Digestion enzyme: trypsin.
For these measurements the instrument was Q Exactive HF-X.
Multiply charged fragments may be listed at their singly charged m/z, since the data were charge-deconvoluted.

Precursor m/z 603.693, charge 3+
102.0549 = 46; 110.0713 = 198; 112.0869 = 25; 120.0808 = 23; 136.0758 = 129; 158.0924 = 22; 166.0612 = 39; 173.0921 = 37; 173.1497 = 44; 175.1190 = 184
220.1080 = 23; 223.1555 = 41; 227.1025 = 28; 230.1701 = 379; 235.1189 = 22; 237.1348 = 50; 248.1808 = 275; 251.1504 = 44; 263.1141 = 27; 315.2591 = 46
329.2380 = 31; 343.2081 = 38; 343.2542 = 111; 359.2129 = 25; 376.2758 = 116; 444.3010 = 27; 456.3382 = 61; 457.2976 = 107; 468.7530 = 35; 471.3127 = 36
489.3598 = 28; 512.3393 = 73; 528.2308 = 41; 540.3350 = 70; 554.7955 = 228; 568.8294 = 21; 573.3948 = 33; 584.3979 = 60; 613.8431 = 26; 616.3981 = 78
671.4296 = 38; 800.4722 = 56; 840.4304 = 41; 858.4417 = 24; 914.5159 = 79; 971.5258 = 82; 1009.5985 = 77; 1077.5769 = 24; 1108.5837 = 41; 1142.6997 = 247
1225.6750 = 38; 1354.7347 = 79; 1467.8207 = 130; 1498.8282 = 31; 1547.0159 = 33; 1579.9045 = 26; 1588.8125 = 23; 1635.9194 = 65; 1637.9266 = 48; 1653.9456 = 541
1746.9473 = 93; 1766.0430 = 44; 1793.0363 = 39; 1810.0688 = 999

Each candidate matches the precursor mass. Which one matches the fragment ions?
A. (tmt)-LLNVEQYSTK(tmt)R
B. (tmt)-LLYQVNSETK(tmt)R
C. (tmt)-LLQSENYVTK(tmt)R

C, which is (tmt)-LLQSENYVTK(tmt)R.

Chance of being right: 99%
Identified fragments: E immonium at 102.0549, R-NH3 immonium at 112.0869, Y immonium at 136.0758, y1-NH3 at 158.0924, y1 at 175.1190, whole tag at 230.1701, a1 at 315.2591, b1 at 343.2542, b2 at 456.3382, b3 at 584.3979, y3-NH3 at 616.3981, b4 at 671.4296, b5 at 800.4722, b6 at 914.5159, y6 at 1009.5985, b7 at 1077.5769, y8 at 1225.6750